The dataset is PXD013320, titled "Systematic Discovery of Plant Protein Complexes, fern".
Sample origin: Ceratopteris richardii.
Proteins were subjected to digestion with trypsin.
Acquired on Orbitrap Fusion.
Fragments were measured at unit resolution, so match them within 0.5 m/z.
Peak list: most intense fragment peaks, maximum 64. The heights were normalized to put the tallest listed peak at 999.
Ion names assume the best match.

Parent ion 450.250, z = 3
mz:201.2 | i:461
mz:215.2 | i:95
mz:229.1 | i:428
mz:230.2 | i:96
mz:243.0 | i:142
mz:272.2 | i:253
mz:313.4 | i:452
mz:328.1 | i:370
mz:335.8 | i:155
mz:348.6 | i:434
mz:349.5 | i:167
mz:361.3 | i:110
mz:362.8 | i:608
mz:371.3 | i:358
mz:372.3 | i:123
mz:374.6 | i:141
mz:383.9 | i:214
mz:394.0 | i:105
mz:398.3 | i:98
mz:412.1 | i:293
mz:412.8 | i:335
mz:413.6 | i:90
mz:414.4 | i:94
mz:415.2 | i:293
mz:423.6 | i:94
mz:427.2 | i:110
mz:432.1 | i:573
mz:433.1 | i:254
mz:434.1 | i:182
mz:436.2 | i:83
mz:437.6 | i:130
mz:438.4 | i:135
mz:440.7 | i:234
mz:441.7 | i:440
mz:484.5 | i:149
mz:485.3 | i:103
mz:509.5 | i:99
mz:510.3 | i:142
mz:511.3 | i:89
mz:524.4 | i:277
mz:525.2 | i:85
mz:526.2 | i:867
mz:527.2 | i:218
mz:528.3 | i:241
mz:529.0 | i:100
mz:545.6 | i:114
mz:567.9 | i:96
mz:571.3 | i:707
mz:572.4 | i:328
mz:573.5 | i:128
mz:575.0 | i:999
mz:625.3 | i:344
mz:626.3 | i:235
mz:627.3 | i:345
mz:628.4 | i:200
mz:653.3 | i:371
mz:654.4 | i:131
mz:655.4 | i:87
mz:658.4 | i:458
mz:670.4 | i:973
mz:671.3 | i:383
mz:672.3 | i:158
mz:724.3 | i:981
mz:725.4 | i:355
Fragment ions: y3 +TLK = 361.3 | y4 +Y = 524.4 | y5 +E = 653.3 | y6 +A = 724.3 | y6(2+) = 362.8 | y10(2+) = 575.0 | b4 = 427.2 | b6(2+) +VV = 313.4 | b7(2+) +A = 348.6 | b5 or y9(2+) = 526.2 | b6 or y11(2+) = 625.3 | y4+i = 525.2 | y5+i = 654.4 | y6+i = 725.4
Peptide matches:
- VTPEVVAEYTLK: 99%
Modified residues: none
Elemental formula: C62H101N13O20
Calculated mass: 1347.7286 Da
Taxon: Ceratopteris richardii
Measured neutral mass: 1347.728 Da
Residues whose order the peaks leave open: V1-T2, P3-E4, T10-K12